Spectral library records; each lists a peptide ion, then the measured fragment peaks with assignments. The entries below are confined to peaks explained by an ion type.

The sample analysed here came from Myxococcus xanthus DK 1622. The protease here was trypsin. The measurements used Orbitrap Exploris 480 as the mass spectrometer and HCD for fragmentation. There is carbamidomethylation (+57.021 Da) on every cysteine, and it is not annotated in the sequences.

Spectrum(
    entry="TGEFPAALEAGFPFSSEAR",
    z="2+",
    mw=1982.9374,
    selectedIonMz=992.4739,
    msms={288.1186: (0.56, "b3"), 316.1678: (0.20, "internal FPA"), 775.3838: (0.62, "y15++"), 793.3832: (0.78, "y7"), 848.9156: (0.26, "y16++"), 940.4643: (0.20, "y8"), 997.4892: (0.61, "y9"), 1068.5172: (0.52, "y10"), 1197.5581: (0.72, "y11"), 1310.6257: (0.54, "y12"), 1381.6814: (0.25, "y13"), 1417.6785: (0.26, "b14-H2O"), 1549.7644: (1.00, "y15")}
)
Reliability: confident

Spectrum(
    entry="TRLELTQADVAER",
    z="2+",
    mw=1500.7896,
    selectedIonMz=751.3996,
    msms={258.1558: (0.09, "b2"), 287.1357: (0.07, "y2-NH3"), 358.1726: (0.08, "y3-NH3"), 375.2046: (0.05, "y3"), 474.2671: (1.00, "y4"), 483.2582: (0.07, "b4-NH3"), 500.2827: (0.15, "b4"), 589.2957: (0.05, "y5"), 613.3752: (0.07, "b5"), 660.3283: (0.05, "y6"), 742.3964: (0.32, "parent-H2O++"), 788.3925: (0.09, "y7"), 889.4391: (0.18, "y8"), 1002.5300: (0.22, "y9"), 1028.5382: (0.91, "b9"), 1127.6138: (0.08, "b10"), 1131.5635: (0.12, "y10"), 1198.6478: (0.12, "b11"), 1244.6484: (0.24, "y11"), 1327.6740: (0.37, "b12")}
)
Reliability: confident

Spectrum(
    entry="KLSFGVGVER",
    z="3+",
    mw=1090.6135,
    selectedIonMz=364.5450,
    msms={258.1537: (0.04, "b5-H2O++"), 280.1629: (0.02, "y5++"), 286.1500: (0.03, "y2-H2O"), 287.1345: (0.07, "y2-NH3"), 292.1288: (0.02, "internal SFG"), 304.1617: (0.35, "y2"), 329.2194: (0.03, "b3"), 391.1977: (0.01, "internal SFGV"), 403.2298: (0.10, "y3"), 405.2136: (0.03, "internal LSFG"), 443.2246: (0.03, "y4-NH3"), 460.2516: (1.00, "y4"), 476.2868: (0.04, "b4"), 505.3134: (0.09, "a5"), 515.3000: (0.11, "b5-H2O"), 533.3085: (0.36, "b5"), 559.3192: (0.03, "y5"), 604.3810: (0.02, "a6"), 632.3786: (0.04, "b6"), 689.3972: (0.03, "b7")}
)
Reliability: confident

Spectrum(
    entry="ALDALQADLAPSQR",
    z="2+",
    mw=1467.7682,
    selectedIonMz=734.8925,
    msms={300.1558: (0.65, "b3"), 343.1980: (0.10, "a4"), 371.1931: (0.67, "b4"), 456.2826: (0.15, "a5"), 484.2768: (0.22, "b5"), 487.2631: (0.94, "y4"), 558.3008: (0.48, "y5"), 612.3341: (0.09, "b6"), 671.3836: (0.34, "y6"), 683.3788: (0.08, "b7"), 786.4116: (0.53, "y7"), 798.4003: (0.13, "b8"), 857.4487: (0.91, "y8"), 967.5046: (0.07, "y9-H2O"), 968.4846: (0.17, "y9-NH3"), 985.5082: (1.00, "y9"), 1098.5931: (0.29, "y10"), 1169.6332: (0.11, "y11")}
)
Reliability: confident

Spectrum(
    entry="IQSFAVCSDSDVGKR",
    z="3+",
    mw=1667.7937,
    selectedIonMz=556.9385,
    msms={306.1447: (0.54, "internal SFA"), 360.2354: (0.13, "y3"), 405.2124: (0.12, "internal SFAV"), 512.2302: (0.52, "y9++"), 561.7634: (0.31, "y10++"), 597.2808: (0.23, "y11++"), 629.3325: (0.63, "b6-NH3"), 661.3621: (0.27, "y6"), 670.8199: (0.18, "y12++"), 714.3396: (0.69, "y13++"), 769.3610: (0.14, "y14-H2O++"), 769.8574: (0.19, "y14-NH3++"), 776.3898: (0.18, "y7"), 863.4205: (0.52, "y8"), 1023.4517: (1.00, "y9"), 1122.5253: (0.27, "y10"), 1193.5599: (0.19, "y11")}
)
Reliability: confident